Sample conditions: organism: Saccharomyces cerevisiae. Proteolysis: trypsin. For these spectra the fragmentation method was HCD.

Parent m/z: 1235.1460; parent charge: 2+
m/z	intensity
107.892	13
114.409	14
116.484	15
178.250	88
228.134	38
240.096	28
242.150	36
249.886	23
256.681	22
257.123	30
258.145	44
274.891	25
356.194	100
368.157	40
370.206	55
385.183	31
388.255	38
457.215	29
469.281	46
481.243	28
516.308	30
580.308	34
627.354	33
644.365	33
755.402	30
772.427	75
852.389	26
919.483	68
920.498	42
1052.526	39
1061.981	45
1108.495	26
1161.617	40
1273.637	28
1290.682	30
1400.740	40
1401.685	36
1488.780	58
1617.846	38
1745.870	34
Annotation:
y3 388.255
y4 516.308
y5 644.365
y6 772.427
y7 919.483
y9 1161.617
y12 1488.780
b2 228.134
b3 356.194
b4 469.281
y2-NH3 258.145
y5-NH3 627.354
y6-NH3 755.402
y11-NH3 1400.740
b5-NH3 580.308
internal QL 242.150
internal QQ 257.123
internal QQL 370.206
internal QQQ 385.183
Call: VQQLQQQQAQQELFQQQLQK
Assignment confidence: high
Elemental formula: C106H173N33O35
Precursor mass error: +0.1 ppm
Intensity explained: 56%
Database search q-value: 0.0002
Measured neutral mass: 2468.277 Da